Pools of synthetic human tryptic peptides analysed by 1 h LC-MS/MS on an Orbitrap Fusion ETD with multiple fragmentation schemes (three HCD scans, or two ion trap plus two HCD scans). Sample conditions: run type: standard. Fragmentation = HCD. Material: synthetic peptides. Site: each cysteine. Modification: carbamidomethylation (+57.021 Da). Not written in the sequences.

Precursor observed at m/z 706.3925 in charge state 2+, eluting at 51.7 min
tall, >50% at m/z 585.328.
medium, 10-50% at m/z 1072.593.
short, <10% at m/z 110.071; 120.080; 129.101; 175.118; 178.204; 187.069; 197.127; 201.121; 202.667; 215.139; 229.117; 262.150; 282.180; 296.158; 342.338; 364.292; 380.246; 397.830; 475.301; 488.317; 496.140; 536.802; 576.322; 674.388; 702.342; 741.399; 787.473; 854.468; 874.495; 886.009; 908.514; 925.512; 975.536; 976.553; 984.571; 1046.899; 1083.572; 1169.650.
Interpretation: ELPPTSLADLISR (confidence 0.99)
Mods: none | Calculated mass: 1410.7718 Da | Intensity explained: 73% | Bonds covered: 8 of 12 | Neutral mass: 1410.770 Da | Stretches of unproven order: E1-L2, S6-L7, A8-D9
Fragment annotation: y11++ = 585.328, y10+ = 1072.593, y10++ = 536.802, a2+ = 215.139, y9+ = 975.536, y11+ = 1169.650, y11-H2O++ = 576.322, y8+ = 874.495, y4+ = 488.317, y6+ = 674.388, y1+ = 175.118, y2+ = 262.150, int SL = 201.121, int PPT = 296.158, int DL = 229.117, int AD = 187.069